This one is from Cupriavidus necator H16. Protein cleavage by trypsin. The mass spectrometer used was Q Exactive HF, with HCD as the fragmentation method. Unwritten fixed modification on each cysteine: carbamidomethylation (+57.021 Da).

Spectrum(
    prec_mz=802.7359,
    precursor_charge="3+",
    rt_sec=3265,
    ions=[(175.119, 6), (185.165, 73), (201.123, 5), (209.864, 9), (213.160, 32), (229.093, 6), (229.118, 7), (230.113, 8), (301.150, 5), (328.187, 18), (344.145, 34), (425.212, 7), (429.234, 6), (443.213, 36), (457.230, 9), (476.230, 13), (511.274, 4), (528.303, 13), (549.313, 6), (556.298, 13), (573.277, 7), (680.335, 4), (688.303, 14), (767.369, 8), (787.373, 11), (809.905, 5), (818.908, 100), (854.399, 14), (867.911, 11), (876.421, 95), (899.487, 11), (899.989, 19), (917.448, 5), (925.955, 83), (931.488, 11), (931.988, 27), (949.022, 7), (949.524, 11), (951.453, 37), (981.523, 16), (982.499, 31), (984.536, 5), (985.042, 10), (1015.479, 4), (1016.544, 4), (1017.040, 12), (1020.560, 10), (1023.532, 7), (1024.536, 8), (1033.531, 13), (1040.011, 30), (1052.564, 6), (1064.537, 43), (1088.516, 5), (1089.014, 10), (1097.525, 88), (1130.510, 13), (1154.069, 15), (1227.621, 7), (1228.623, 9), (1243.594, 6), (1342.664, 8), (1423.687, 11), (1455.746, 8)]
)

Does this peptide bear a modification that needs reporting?
Yes, record deamidation on N7.

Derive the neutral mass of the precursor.
The calculation (m/z − 1.00728) × 3 returns 2405.186 Da.

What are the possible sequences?
VLDDLVN[Deamidated]GRPFDLPSSINRYD
Confidence: secure

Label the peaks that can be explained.
680.335  y5
767.369  y6
854.399  y7
951.453  y8
476.230  y8^2+
1064.537  y9
1423.687  y12
818.908  y14^2+
876.421  y15^2+
925.955  y16^2+
982.499  y17^2+
1040.011  y18^2+
1097.525  y19^2+
1154.069  y20^2+
213.160  b2
328.187  b3
443.213  b4
556.298  b5
1342.664  b12
1455.746  b13
809.905  y14-H2O^2+
867.911  y15-NH3^2+
917.448  y16-NH3^2+
1088.516  y19-H2O^2+
1089.014  y19-NH3^2+
185.165  a2
528.303  a5
201.123  int. SI
229.118  int. LD
344.145  int. LDD
457.230  int. LDDL

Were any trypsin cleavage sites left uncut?
Yes; the enzyme missed 1, after R19.